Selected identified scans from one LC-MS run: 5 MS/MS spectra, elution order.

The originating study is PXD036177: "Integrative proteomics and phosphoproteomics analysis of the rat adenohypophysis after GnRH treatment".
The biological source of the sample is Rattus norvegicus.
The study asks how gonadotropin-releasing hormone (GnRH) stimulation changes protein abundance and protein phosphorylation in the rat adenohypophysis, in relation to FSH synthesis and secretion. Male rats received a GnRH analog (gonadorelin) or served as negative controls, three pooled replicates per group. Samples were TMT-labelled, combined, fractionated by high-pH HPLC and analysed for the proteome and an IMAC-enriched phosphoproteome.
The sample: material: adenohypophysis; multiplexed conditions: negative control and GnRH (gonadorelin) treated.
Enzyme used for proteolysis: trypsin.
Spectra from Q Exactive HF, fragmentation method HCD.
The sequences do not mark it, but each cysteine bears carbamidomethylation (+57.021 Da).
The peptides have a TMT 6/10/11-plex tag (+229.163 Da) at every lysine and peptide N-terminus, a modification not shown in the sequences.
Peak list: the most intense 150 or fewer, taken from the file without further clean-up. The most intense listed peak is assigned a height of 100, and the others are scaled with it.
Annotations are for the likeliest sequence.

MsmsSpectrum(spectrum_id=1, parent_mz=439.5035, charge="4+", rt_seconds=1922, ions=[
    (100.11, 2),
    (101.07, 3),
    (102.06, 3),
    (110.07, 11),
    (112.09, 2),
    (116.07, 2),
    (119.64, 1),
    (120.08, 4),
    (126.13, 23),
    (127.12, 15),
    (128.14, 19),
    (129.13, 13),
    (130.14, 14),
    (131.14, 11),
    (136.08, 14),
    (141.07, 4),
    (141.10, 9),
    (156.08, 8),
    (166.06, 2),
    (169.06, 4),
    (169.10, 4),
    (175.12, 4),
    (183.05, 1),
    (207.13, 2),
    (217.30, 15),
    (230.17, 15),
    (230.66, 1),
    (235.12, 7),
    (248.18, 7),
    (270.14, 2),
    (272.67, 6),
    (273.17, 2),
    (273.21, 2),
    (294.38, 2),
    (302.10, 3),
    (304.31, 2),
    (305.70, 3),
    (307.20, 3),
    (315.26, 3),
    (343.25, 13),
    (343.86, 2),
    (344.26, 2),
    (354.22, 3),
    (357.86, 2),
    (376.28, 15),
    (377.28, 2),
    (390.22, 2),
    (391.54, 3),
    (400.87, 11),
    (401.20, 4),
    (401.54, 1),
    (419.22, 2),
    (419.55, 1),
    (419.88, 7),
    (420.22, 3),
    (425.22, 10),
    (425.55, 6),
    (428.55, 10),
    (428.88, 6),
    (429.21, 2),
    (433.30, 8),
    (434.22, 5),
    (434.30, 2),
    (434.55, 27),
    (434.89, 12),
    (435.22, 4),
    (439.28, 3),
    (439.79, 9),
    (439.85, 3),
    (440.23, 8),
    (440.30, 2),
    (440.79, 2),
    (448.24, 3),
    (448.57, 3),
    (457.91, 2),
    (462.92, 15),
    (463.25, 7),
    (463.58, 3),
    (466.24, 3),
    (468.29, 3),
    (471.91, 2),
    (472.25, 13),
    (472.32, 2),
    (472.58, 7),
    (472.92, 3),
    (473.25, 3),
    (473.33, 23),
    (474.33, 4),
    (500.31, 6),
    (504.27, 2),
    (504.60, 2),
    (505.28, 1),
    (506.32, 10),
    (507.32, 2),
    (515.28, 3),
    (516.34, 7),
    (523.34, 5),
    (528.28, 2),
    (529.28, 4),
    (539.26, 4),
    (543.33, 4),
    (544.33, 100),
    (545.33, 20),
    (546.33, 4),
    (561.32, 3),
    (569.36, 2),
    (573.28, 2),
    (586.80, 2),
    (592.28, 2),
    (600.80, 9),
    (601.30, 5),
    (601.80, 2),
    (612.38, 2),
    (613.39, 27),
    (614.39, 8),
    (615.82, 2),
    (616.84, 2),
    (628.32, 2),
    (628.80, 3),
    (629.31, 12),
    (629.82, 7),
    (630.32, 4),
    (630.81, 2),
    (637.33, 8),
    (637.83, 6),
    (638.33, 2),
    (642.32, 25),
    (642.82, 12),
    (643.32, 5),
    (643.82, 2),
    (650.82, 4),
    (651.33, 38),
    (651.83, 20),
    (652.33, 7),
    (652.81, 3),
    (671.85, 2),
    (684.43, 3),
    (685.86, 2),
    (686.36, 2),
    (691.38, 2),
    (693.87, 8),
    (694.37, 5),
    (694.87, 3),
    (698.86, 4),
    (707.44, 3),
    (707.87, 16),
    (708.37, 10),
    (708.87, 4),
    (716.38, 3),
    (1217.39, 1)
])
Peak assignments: y1 +K = 376.28, y2 +P = 473.33, y3(2+) +H = 305.70, y4 +P = 707.44, y4(2+) = 354.22, y6(2+) +DL = 468.29, y8(2+) +GE = 561.32, b1 +I = 343.25, b2 +Y = 506.32, y9-17(2+) = 616.84, a1 = 315.26, Q immonium = 101.07, E immonium = 102.06, H immonium = 110.07, Y immonium = 136.08, intact tag = 230.17, tag reporter = 126.13, tag reporter = 127.12, tag reporter = 128.14, tag reporter = 129.13, tag reporter = 130.14, tag reporter = 131.14, b1+i = 344.26, y1+i = 377.28, y2+i = 474.33
Rank 1: IYQGEDLPHPK, probability 99%
Calculated mass: 1753.9769 Da; Intensity explained: 23%; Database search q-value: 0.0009; Observed mass: 1753.985 Da; Order not shown by the fragments: G4-E5, D6-L7

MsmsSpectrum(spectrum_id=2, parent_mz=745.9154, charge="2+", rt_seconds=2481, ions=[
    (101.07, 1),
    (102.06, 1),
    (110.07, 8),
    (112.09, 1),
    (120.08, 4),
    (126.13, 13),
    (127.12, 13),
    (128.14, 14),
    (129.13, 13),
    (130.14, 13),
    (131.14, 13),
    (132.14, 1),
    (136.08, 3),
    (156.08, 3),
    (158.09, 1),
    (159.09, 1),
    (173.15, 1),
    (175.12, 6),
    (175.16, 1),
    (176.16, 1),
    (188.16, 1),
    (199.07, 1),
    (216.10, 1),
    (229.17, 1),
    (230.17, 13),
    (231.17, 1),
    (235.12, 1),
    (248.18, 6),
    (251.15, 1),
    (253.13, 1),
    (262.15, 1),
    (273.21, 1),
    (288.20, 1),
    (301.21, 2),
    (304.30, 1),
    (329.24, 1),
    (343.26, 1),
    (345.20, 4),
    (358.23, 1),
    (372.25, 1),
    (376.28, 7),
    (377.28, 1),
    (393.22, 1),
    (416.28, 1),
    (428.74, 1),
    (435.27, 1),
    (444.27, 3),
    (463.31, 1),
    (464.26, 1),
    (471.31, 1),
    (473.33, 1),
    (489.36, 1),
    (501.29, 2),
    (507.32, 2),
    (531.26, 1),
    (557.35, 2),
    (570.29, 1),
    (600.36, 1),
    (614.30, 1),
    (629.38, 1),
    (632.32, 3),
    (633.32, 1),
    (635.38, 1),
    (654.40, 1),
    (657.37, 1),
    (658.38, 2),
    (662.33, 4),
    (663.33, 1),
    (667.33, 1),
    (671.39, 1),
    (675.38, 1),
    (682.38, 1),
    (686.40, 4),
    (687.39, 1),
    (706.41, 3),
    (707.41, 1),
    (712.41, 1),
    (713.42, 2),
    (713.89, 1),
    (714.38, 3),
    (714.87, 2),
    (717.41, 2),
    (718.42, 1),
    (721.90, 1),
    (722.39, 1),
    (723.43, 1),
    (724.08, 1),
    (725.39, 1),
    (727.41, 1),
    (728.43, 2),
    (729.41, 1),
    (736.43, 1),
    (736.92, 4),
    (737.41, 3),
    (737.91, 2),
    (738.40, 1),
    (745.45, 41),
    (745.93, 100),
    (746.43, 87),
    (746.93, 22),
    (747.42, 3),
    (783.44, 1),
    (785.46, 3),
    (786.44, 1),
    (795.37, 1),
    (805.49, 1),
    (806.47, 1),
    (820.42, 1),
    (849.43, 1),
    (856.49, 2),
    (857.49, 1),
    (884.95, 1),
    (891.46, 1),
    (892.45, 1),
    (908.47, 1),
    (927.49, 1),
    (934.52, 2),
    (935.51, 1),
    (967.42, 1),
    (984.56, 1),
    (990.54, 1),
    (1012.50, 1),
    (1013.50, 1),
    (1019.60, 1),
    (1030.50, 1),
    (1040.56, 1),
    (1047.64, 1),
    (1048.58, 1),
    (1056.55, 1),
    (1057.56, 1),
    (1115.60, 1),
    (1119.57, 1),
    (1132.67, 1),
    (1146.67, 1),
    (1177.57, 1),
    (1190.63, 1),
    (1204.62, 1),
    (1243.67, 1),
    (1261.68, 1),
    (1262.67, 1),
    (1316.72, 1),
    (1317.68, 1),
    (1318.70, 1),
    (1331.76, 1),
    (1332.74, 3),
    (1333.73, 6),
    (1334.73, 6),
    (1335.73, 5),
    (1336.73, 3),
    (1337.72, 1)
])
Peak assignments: y1 +R = 175.12, y2 +I = 288.20, y3 +F = 435.27, y7 = 820.42, y8 +A = 891.46, y9 +V = 990.54, y10 +E = 1119.57, y11 +A = 1190.63, b1 +A = 301.21, b2 +A = 372.25, b3 +E = 501.29, b4 +V = 600.36, b5 +A = 671.39, b9 = 1056.55, b11 +FI = 1316.72, y1-17 = 158.09, a1 = 273.21, prec-18(2+) = 736.92, E immonium = 102.06, R-17 immonium = 112.09, F immonium = 120.08, intact tag = 230.17, tag reporter = 126.13, tag reporter = 127.12, tag reporter = 128.14, tag reporter = 129.13, tag reporter = 130.14, tag reporter = 131.14, tag reporter+i = 132.14, intact tag+i = 231.17, prec-18(2+)+i = 737.41, b9+i = 1057.56
Rank 1: AAEVANAAEFIR, probability 99%
Calculated mass: 1489.8092 Da; Intensity explained: 24%; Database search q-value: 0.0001; Protein's organism: Rattus norvegicus; Observed mass: 1489.816 Da; Order not shown by the fragments: N6-E9

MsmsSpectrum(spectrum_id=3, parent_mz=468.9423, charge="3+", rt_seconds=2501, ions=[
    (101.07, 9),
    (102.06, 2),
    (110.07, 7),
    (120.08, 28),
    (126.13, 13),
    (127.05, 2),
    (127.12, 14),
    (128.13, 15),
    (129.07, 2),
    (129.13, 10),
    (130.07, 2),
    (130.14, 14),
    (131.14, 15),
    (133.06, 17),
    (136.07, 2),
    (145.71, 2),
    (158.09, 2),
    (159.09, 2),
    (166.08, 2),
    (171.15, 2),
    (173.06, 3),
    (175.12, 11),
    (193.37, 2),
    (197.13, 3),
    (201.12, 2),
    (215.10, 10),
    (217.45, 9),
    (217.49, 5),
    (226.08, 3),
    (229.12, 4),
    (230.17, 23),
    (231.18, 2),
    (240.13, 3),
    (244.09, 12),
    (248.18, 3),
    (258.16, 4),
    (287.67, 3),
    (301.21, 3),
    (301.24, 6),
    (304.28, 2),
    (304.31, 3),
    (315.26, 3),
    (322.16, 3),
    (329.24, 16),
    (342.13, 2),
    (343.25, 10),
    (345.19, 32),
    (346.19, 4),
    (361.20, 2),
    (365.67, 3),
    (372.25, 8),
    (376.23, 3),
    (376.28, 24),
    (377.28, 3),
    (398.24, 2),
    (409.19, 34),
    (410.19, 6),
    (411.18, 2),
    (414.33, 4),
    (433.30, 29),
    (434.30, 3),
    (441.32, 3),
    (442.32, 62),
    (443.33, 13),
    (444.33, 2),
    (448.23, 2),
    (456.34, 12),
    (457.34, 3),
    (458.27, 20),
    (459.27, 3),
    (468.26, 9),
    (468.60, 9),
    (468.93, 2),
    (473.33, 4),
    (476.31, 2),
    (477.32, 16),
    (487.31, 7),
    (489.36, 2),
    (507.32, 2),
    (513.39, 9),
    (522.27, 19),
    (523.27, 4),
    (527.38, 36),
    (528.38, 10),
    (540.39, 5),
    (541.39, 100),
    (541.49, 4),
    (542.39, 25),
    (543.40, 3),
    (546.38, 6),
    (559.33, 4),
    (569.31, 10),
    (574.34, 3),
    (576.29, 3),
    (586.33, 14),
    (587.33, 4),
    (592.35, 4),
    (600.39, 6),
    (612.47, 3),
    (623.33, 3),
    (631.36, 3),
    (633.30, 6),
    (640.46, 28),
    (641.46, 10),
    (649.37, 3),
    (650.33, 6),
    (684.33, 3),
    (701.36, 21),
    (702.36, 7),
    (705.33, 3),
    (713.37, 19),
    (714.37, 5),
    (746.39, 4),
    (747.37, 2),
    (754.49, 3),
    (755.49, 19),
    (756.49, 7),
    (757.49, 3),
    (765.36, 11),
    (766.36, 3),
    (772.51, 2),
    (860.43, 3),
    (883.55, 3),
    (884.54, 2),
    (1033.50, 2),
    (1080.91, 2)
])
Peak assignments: y1 +R = 175.12, y2 +M[Oxidation] = 322.16, y3 +S = 409.19, y4 +L = 522.27, y5 +Q = 650.33, y6 +D = 765.36, b1 +V = 329.24, b2 +L = 442.32, b3 +V = 541.39, b4 +V = 640.46, b5 +D = 755.49, b6 +Q = 883.55, y1-17 = 158.09, y2-64 = 258.16, y3-64 = 345.19, y4-64 = 458.27, y5-64 = 586.33, y5-17 = 633.30, y6-64 = 701.36, a1 = 301.24, a2 = 414.33, a3 = 513.39, a4 = 612.47, Q immonium = 101.07, intact tag = 230.17, tag reporter = 126.13, tag reporter = 127.12, tag reporter = 128.13, tag reporter = 129.13, tag reporter = 130.14, tag reporter = 131.14, intact tag+i = 231.18, y3-64+i = 346.19, y3+i = 410.19, b2+i = 443.33, y4-64+i = 459.27, b3+i = 542.39, b3+2i = 543.40, b4+i = 641.46, y6-64+i = 702.36, b5+i = 756.49, b5+2i = 757.49, y6+i = 766.36, b6+i = 884.54
Rank 1: VLVVDQLSM[Oxidation]R, probability 99%
Calculated mass: 1403.8009 Da; Intensity explained: 58%; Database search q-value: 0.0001; Protein's organism: Rattus norvegicus; Observed mass: 1403.805 Da; Order not shown by the fragments: none

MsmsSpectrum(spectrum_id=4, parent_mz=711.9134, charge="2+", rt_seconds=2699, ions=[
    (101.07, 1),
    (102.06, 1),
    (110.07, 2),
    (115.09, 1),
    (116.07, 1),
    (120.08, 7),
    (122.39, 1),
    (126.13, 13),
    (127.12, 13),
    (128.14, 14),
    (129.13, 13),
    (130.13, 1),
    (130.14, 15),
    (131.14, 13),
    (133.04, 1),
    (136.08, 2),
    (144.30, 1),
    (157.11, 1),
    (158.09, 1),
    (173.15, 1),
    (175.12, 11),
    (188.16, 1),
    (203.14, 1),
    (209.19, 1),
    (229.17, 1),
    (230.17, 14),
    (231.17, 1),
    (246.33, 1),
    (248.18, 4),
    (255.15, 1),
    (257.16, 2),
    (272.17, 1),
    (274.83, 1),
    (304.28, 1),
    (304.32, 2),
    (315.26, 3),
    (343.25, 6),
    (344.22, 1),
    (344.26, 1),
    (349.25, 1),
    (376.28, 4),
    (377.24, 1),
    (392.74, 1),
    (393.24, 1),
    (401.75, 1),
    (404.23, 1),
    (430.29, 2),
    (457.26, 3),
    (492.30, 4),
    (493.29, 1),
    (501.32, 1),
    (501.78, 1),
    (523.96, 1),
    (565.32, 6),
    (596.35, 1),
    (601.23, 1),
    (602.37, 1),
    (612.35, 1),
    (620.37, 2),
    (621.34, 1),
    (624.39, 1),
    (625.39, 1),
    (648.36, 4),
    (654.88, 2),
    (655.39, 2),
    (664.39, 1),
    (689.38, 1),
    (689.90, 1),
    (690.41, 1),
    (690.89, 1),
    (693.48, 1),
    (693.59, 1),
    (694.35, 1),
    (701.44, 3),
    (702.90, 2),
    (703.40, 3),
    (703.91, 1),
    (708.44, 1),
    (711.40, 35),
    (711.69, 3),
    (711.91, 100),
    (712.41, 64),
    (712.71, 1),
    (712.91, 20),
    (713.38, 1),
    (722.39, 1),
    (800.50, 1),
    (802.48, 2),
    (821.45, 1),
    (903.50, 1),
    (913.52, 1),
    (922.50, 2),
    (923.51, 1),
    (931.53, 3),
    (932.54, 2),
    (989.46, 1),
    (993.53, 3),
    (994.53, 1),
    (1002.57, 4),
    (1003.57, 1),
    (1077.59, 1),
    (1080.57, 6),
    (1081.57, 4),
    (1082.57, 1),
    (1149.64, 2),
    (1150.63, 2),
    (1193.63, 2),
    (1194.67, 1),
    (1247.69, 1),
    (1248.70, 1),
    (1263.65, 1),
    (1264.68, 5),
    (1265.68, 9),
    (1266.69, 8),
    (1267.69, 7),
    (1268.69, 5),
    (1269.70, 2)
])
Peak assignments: y1 +R = 175.12, y4 +AFV = 492.30, y5 +E = 621.34, y6 +T = 722.39, y7 +V = 821.45, y8 +T = 922.50, y9 +A = 993.53, y10 +S = 1080.57, b1 +L = 343.25, b2 +S = 430.29, b3 +A = 501.32, b4 +T = 602.37, b5 +V = 701.44, b6 +T = 802.48, b7 +E = 931.53, b8 +A = 1002.57, b9 +F = 1149.64, b10 +V = 1248.70, y1-18 = 157.11, y1-17 = 158.09, y2-17 = 257.16, y3-17 = 404.23, b7-18 = 913.52, a1 = 315.26, prec-18(2+) = 702.90, prec-17(2+) = 703.40, prec(2+) = 711.91, E immonium = 102.06, F immonium = 120.08, intact tag = 230.17, tag reporter = 126.13, tag reporter = 127.12, tag reporter = 128.14, tag reporter = 129.13, tag reporter = 130.13, tag reporter = 130.14, tag reporter = 131.14, intact tag+i = 231.17, b1+i = 344.26, prec(2+)+i = 712.41, prec(2+)+2i = 712.91, y8+i = 923.51, b7+i = 932.54, y9+i = 994.53, b8+i = 1003.57, y10+i = 1081.57, y10+2i = 1082.57, b9+i = 1150.63
Rank 1: LSATVTEAFVR, probability 99%
Calculated mass: 1421.8081 Da; Intensity explained: 71%; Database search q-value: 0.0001; Observed mass: 1421.812 Da; Order not shown by the fragments: none

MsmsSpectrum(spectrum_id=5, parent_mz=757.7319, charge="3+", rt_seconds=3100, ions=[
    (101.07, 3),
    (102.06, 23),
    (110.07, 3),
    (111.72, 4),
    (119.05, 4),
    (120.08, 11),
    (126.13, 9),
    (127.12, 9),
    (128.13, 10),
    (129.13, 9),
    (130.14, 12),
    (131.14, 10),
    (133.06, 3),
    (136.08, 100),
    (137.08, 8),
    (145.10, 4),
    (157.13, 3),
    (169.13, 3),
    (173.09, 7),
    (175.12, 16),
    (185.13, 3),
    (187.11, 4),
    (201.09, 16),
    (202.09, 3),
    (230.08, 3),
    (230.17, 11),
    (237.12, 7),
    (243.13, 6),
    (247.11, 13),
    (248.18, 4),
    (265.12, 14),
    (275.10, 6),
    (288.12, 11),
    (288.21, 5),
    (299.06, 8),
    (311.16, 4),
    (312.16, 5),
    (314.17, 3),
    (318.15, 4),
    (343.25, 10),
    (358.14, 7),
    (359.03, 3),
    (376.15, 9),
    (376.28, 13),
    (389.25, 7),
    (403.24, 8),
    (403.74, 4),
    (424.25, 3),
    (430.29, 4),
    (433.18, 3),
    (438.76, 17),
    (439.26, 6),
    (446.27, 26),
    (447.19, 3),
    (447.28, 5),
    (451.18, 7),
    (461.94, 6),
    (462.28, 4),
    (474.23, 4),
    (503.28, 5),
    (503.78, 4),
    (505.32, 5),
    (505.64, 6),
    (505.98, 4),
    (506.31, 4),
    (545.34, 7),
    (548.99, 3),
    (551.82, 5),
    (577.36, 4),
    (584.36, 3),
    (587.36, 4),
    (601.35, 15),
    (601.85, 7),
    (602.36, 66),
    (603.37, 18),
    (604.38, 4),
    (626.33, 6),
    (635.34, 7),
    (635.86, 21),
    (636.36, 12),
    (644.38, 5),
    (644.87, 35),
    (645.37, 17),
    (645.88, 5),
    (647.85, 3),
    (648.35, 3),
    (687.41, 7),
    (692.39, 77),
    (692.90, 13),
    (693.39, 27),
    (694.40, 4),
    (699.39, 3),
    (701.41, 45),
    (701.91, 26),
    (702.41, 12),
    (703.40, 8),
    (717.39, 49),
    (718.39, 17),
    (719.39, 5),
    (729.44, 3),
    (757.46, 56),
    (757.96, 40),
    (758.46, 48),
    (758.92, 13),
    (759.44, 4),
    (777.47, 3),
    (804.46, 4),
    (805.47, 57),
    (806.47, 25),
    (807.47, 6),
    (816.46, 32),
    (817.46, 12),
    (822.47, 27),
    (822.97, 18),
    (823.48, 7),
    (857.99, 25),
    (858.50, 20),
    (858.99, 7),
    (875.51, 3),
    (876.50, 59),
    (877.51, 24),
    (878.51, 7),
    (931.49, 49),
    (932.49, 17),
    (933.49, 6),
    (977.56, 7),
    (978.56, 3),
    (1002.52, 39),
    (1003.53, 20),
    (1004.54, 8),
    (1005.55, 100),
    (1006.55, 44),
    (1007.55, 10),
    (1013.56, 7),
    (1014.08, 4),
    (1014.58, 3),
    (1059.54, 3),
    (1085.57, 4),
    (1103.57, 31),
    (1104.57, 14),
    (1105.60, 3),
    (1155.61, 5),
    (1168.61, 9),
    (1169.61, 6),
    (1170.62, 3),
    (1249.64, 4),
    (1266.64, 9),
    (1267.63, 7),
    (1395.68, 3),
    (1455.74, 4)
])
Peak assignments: y1 +R = 175.12, y2 +L = 288.21, y3 +T = 389.25, y4 +G = 446.27, y5 +V = 545.34, y6 +G = 602.36, y7 +D = 717.39, y8 +V = 816.46, y9 +D = 931.49, y10 +A = 1002.52, y11 +T = 1103.57, y12 +Y = 1266.64, y13 +E = 1395.68, b1 +I = 343.25, b2 +S = 430.29, b3 +F = 577.36, b4 +D = 692.39, b5 +L = 805.47, b6 +A = 876.50, b7 +E = 1005.55, b8 +Y = 1168.61, y6-18 = 584.36, y11-18 = 1085.57, a5 = 777.47, a7 = 977.56, internal TA-28 = 145.10, internal LA-28 = 157.13, internal TA = 173.09, internal LA = 185.13, internal AE = 201.09, internal YT-28 = 237.12, internal YT-18 = 247.11, internal YT = 265.12, internal TAD = 288.12, internal LAE = 314.17, internal YTAD = 451.18, E immonium = 102.06, F immonium = 120.08, Y immonium = 136.08, intact tag = 230.17, tag reporter = 126.13, tag reporter = 127.12, tag reporter = 128.13, tag reporter = 129.13, tag reporter = 130.14, tag reporter = 131.14, Y immonium+i = 137.08, y4+i = 447.28, y6+i = 603.37, b4+i = 693.39, b4+2i = 694.40, y7+i = 718.39, b5+i = 806.47, b5+2i = 807.47, y8+i = 817.46, b6+i = 877.51, b6+2i = 878.51, y9+i = 932.49, y9+2i = 933.49, a7+i = 978.56, y10+i = 1003.53, y10+2i = 1004.54, b7+i = 1006.55, b7+2i = 1007.55, y11+i = 1104.57, b8+i = 1169.61, b8+2i = 1170.62, y12+i = 1267.63
Rank 1: ISFDLAEYTADVDGVGTLR, probability 99%
Calculated mass: 2270.1633 Da; Intensity explained: 62%; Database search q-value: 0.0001; Protein's organism: Rattus norvegicus; Observed mass: 2270.174 Da; Order not shown by the fragments: none